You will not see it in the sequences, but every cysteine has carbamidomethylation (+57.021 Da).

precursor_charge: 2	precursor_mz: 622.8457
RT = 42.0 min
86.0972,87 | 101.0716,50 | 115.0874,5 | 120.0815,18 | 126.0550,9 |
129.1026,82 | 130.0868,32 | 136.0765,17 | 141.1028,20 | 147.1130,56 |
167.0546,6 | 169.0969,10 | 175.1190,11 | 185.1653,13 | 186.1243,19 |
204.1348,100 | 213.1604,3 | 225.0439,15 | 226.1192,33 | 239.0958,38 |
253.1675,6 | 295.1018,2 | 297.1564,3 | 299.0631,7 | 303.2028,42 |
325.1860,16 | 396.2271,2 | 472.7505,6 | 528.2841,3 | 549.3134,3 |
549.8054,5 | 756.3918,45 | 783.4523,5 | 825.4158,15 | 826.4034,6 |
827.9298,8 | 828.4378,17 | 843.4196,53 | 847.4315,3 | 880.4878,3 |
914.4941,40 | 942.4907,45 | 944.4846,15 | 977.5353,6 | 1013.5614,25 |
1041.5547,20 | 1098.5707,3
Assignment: LREEIDSVVGK
P(correct): 0.70
Runners-up: IREEIDSVVGK (0.25)
I/L variants: identical fragment masses.
Ions assigned for the leading candidate: y1 (147.1130), y2 (204.1348), y3 (303.2028), b4 (528.2841), b6 (756.3918), b7 (843.4196), b8 (942.4907), b9 (1041.5547), b10 (1098.5707), y1-H2O (129.1026), y1-NH3 (130.0868), y2-H2O (186.1243), y8-H2O (828.4378), b2-NH3 (253.1675), b7-H2O (825.4158), b7-NH3 (826.4034), a8 (914.4941), a9 (1013.5614), imm. L/I (86.0972)

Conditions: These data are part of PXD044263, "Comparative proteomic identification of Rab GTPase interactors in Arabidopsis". The sample was taken from Arabidopsis thaliana. Sample conditions: strain: Col-0; material: roots; treatment: naphthyl acetic acid; dose: 5 µM; time: 3 days after treatment (17 days growth); medium: 0.3x Murashige and Skoog, 1% sucrose, liquid; extract: anti-GFP co-immunoprecipitation of crosslinked microsomes. Digestion: trypsin. The peptides were measured on Q Exactive.